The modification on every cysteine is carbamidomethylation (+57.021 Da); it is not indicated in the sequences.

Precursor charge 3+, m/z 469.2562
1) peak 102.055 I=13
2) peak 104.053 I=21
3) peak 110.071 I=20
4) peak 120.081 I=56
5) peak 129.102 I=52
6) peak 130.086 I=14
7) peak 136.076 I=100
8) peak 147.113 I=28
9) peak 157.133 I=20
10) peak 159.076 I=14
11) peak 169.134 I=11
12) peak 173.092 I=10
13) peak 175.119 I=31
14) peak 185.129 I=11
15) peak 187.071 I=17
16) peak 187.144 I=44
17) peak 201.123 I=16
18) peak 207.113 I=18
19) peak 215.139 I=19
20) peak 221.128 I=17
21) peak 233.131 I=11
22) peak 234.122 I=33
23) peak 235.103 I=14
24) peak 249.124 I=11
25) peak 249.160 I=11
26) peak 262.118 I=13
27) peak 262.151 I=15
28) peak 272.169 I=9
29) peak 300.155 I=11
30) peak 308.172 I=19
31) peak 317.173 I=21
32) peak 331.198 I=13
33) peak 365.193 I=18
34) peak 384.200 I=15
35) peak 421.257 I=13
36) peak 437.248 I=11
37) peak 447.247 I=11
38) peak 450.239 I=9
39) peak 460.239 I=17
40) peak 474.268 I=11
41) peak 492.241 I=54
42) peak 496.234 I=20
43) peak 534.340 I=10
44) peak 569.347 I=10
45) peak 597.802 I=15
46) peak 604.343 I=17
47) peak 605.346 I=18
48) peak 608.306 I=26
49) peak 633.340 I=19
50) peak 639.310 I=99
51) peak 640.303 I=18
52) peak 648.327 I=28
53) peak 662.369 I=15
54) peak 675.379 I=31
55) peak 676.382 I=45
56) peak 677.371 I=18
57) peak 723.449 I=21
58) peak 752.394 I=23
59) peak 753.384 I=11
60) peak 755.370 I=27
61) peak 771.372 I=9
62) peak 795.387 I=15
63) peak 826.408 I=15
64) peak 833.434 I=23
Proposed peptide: VAHIITYGTMATK (almost certain)
Precursor mass error: +2.3 ppm; Explained intensity: 23%; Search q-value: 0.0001; Measured neutral mass: 1404.747 Da; Residues whose order the peaks leave open: V1-H3, G8-T9, M10-T12
Labelled peaks:
m/z 104.053: immonium M
m/z 110.071: immonium H
m/z 129.102: y_1-18
m/z 130.086: y_1-17
m/z 136.076: immonium Y
m/z 147.113: y_1
m/z 308.172: b_3
m/z 421.257: b_4
m/z 450.239: y_4
m/z 534.340: b_5
m/z 608.306: y_6
m/z 771.372: y_7
Probably mixed in: ADIFTESR (2+, m/z 469.74): y_1 175.119, b_2 187.071, y_2 262.151, b_3 300.155, y_4 492.241, y_5 639.310, y_6 752.394

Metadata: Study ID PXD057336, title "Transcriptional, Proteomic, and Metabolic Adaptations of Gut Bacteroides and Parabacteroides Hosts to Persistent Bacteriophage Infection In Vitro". Digestion protease: trypsin. Spectra were acquired by HCD fragmentation; the instrument was Orbitrap Exploris 480.